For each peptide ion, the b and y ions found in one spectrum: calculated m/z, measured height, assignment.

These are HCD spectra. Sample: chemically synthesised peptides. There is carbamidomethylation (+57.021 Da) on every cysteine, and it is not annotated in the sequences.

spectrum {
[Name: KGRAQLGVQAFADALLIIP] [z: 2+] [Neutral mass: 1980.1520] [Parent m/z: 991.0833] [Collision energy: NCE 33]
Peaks
m/z 116.0706 (I=9) y1
m/z 229.1547 (I=10) y2
m/z 505.2987 (I=6) b10(2+)
m/z 541.3205 (I=4) b5
m/z 578.8329 (I=9) b11(2+)
m/z 614.3515 (I=6) b12(2+)
m/z 654.4045 (I=8) b6
m/z 671.8649 (I=45) b13(2+)
m/z 707.3835 (I=69) b14(2+)
m/z 711.4260 (I=8) b7
m/z 763.9255 (I=100) b15(2+)
m/z 810.4944 (I=10) b8
m/z 820.4676 (I=84) b16(2+)
m/z 877.0096 (I=23) b17(2+)
m/z 933.5516 (I=10) b18(2+)
m/z 938.5530 (I=12) b9
m/z 1009.5901 (I=6) b10
}

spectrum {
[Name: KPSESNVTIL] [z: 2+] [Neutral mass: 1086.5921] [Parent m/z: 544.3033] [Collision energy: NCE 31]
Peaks
m/z 132.1019 (I=26) y1
m/z 226.1550 (I=5) b2
m/z 245.1860 (I=30) y2
m/z 322.1559 (I=4) b6(2+)
m/z 346.2336 (I=1) y3
m/z 371.6901 (I=4) b7(2+)
m/z 422.2140 (I=19) b8(2+)
m/z 442.2296 (I=4) b4
m/z 529.2617 (I=5) b5
m/z 643.3046 (I=57) b6
m/z 742.3730 (I=57) b7
m/z 843.4207 (I=100) b8
m/z 956.5048 (I=25) b9
}

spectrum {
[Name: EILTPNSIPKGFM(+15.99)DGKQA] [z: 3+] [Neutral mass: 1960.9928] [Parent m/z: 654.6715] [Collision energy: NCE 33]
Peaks
m/z 218.1135 (I=32) y2
m/z 243.1339 (I=100) b2
m/z 346.2085 (I=8) y3
m/z 356.2180 (I=24) b3
m/z 403.2299 (I=22) y4
m/z 457.2657 (I=12) b4
m/z 499.2422 (I=2) y9(2+)
m/z 518.2569 (I=8) y5
m/z 547.7686 (I=39) y10(2+)
m/z 604.3106 (I=7) y11(2+)
m/z 647.8267 (I=12) y12(2+)
m/z 665.2923 (I=5) y6
m/z 668.3614 (I=5) b6
m/z 704.8481 (I=18) y13(2+)
m/z 722.8788 (I=3) b13(2+)
m/z 753.3745 (I=99) y14(2+)
m/z 803.8983 (I=17) y15(2+)
m/z 812.3607 (I=3) y7
m/z 860.4404 (I=10) y16(2+)
m/z 869.3822 (I=14) y8
m/z 997.4772 (I=5) y9
m/z 1094.5299 (I=78) y10
m/z 1207.6140 (I=5) y11
m/z 1294.6460 (I=4) y12
m/z 1505.7417 (I=3) y14
}